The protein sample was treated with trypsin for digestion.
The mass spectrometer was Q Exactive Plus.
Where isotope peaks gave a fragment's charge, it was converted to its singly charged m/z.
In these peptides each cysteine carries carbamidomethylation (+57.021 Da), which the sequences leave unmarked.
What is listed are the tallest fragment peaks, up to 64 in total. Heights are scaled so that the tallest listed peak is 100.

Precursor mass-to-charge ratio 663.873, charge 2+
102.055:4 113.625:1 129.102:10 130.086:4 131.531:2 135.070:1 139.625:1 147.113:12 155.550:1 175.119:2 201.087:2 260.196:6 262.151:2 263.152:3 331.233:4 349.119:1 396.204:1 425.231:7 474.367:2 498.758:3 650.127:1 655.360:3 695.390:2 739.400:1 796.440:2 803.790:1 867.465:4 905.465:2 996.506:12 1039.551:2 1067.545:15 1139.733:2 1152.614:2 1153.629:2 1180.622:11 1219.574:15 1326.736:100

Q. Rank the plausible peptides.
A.
- RPQAELTAEALK (prob. 99%)

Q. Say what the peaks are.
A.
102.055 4 Imm-E
113.625 1 none
129.102 10 y1-H2O
130.086 4 y1-NH3
131.531 2 none
135.070 1 none
139.625 1 none
147.113 12 y1
155.550 1 none
175.119 2 none
201.087 2 none
260.196 6 y2
262.151 2 none
263.152 3 none
331.233 4 y3
349.119 1 none
396.204 1 none
425.231 7 b8-H2O^2
474.367 2 none
498.758 3 b9^2
650.127 1 none
655.360 3 parent-NH3^2
695.390 2 none
739.400 1 none
796.440 2 none
803.790 1 none
867.465 4 b8
905.465 2 none
996.506 12 b9
1039.551 2 a10
1067.545 15 b10
1139.733 2 none
1152.614 2 y11-H2O
1153.629 2 none
1180.622 11 b11
1219.574 15 none
1326.736 100 parent